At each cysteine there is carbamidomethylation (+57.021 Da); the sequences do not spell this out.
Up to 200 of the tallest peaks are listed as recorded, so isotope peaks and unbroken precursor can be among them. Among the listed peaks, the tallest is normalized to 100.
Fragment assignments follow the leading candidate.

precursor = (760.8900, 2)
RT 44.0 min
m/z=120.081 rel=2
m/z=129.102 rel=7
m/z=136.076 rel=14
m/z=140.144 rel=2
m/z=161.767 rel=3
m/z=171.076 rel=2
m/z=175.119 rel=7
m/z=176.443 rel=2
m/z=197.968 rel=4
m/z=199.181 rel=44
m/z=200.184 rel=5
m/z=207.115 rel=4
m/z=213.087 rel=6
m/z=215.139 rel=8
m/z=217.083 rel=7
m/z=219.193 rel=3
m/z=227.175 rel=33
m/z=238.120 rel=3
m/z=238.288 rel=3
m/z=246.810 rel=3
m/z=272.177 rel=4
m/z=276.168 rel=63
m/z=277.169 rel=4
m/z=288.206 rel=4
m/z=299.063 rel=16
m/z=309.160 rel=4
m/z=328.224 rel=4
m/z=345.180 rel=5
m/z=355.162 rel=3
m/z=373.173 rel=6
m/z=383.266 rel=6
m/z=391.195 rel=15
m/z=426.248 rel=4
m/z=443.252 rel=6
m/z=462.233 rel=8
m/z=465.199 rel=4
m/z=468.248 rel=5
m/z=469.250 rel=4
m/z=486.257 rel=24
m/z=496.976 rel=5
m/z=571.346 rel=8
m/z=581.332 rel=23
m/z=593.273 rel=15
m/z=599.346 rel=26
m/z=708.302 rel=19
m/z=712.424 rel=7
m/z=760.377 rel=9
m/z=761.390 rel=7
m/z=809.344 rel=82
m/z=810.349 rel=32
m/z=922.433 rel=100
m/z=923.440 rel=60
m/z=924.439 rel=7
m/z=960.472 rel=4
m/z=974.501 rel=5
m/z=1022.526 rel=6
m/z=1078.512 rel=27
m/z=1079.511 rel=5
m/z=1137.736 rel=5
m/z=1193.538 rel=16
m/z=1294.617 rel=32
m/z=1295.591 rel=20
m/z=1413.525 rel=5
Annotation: 175.119 (y(1)+ +R), 276.168 (y(2)+ +T), 391.195 (y(3)+ +D), 462.233 (y(4)+ +A), 593.273 (y(5)+ +M), 708.302 (y(6)+ +D), 809.344 (y(7)+ +T), 922.433 (y(8)+ +I), 1078.512 (y(10)+ +GV), 1193.538 (y(11)+ +D), 227.175 (b(2)+ +IL), 328.224 (b(3)+ +T), 443.252 (b(4)+ +D), 599.346 (b(6)+ +GV), 712.424 (b(7)+ +I), 581.332 (b(6)-H2O+), 199.181 (a(2)+), 571.346 (a(6)+), 215.139 (internal-LT), 217.083 (internal-TD), 373.173 (internal-TDGV), 200.184 (a(2)+ 13C), 277.169 (y(2)+ 13C), 810.349 (y(7)+ 13C), 923.440 (y(8)+ 13C), 924.439 (y(8)+ 13C2), 1079.511 (y(10)+ 13C)
Best hit: ILTDGVITDMADTR, very high
Monoisotopic mass: 1519.7552 Da
Precursor error: +6.7 ppm
Matched intensity: 72%
Protein's organism: Homo sapiens
Precursor neutral mass: 1519.765 Da

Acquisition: The origin of the sample is Homo sapiens. Fragmentation by HCD.